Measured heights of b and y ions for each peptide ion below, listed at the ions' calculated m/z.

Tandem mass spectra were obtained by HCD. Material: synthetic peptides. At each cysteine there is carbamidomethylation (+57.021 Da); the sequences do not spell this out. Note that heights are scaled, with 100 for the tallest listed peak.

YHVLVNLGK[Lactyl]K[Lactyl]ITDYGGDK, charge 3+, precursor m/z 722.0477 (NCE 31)
147.113	11	y1
262.140	13	y2
270.127	1	y5(2+)
301.130	37	b2
306.679	1	b5(2+)
319.161	9	y3
363.700	1	b6(2+)
376.183	27	y4
378.164	5	y7(2+)
400.198	30	b3
420.242	4	b7(2+)
513.282	16	b4
534.764	14	y9(2+)
539.246	51	y5
548.811	4	b9(2+)
612.350	27	b5
634.822	8	y10(2+)
648.869	3	b10(2+)
654.273	28	y6
705.411	2	b11(2+)
719.875	5	y12(2+)
726.393	32	b6
755.321	100	y7
839.477	24	b7
868.405	81	y8
896.499	16	b8
1068.521	56	y9
1096.615	34	b9
1268.637	8	y10
1296.731	9	b10
1325.658	9	y11
1409.815	1	b11
1438.742	2	y12

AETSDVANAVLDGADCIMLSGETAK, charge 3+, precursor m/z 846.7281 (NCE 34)
147.113	22	y1
201.087	21	b2
218.150	16	y2
319.198	27	y3
448.240	9	y4
475.255	7	y9(2+)
505.262	46	y5
592.294	86	y6
705.378	70	y7
836.418	100	y8
859.379	12	b9
949.502	35	y9
1109.533	27	y10
1224.560	35	y11
1295.597	8	y12
1352.618	30	y13
1467.645	34	y14
1580.729	27	y15

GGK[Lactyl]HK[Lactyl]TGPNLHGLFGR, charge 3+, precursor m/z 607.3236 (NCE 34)
115.050	1	b2
175.119	24	y1
232.140	14	y2
315.166	15	b3
343.690	45	y6(2+)
377.198	4	b6(2+)
379.209	12	y3
400.232	6	y7(2+)
452.225	16	b4
454.235	4	b8(2+)
492.293	11	y4
505.780	8	y9(2+)
511.257	8	b9(2+)
534.291	13	y10(2+)
549.314	100	y5
567.799	3	b10(2+)
584.815	16	y11(2+)
636.328	6	b11(2+)
652.341	19	b5
664.839	3	b12(2+)
684.873	16	y12(2+)
686.373	64	y6
753.389	19	b6
753.402	19	y13(2+)
799.457	22	y7
810.410	13	b7
913.500	9	y8
1010.553	4	y9
1021.506	13	b9
1067.574	10	y10
1134.590	14	b10
1168.622	14	y11

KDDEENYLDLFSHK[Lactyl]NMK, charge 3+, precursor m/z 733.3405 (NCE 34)
147.113	41	y1
244.129	16	b2
278.153	9	y2
359.156	11	b3
365.189	18	y5(2+)
392.196	14	y3
408.705	16	y6(2+)
482.239	21	y7(2+)
488.199	9	b4
538.781	28	y8(2+)
592.312	52	y4
596.295	6	y9(2+)
617.241	16	b5
729.371	54	y5
731.284	51	b6
791.390	7	y12(2+)
816.403	100	y6
894.348	57	b7
960.934	7	b15(2+)
963.472	65	y7
1007.432	10	b8
1035.460	8	y16(2+)
1076.556	33	y8
1122.459	69	b9
1191.583	61	y9
1235.543	15	b10
1304.667	24	y10